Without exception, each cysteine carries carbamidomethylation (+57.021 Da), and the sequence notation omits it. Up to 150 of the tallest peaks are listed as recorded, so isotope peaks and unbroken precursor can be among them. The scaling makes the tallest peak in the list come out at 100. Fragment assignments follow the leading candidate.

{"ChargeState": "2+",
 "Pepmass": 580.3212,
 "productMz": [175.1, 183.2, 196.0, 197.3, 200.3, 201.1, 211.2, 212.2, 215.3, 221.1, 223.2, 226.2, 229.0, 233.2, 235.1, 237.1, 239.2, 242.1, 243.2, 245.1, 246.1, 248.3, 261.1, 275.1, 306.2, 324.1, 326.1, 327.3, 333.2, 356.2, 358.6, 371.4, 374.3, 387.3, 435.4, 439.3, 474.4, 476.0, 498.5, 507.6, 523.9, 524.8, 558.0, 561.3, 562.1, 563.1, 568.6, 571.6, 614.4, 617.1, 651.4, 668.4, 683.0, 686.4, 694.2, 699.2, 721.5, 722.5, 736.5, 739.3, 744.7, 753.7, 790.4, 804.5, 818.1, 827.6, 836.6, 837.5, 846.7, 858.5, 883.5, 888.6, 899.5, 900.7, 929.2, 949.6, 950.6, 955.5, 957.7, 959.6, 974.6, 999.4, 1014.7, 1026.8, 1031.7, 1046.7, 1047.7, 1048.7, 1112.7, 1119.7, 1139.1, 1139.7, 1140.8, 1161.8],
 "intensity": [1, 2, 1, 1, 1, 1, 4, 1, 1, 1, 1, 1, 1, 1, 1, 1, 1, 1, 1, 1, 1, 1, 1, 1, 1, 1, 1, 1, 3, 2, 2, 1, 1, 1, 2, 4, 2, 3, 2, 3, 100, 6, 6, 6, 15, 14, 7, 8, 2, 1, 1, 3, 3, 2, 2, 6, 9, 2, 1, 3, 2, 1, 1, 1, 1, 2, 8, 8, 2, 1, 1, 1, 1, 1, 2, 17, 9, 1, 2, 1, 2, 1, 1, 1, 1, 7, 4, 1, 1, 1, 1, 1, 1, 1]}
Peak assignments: y9 2+ (523.9); y8 (949.6); y8 M+1 (950.6); y6 (721.5); prec-H2O 2+ (571.6); y7 (836.6); y9 (1046.7); b6 (699.2); b4 (439.3); y9 M+1 (1047.7); b2 (211.2); y3 (333.2); y6 M+1 (722.5); b7 (827.6)
First choice: IPLDFLQGEK
Match confidence: firm, 99%
Modified residues: none; Bond coverage: 6 of 9; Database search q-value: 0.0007; Order taken from the database: F5-L6, G8-K10

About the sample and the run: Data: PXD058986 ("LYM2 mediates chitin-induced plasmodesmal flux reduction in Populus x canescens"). Organism: Populus tremula x Populus alba. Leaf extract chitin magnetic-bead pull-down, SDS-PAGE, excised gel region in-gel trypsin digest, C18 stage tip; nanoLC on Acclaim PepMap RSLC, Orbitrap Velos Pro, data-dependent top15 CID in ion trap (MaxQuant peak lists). Experimental condition: strain: INRA 717-1B4; material: leaf; extract: chitin bead affinity pull-down, SDS-PAGE gel slice in-gel tryptic digest. Proteins were proteolysed with trypsin. The instrument was LTQ Orbitrap Velos. The fragment scans are low resolution (about ±0.5 m/z).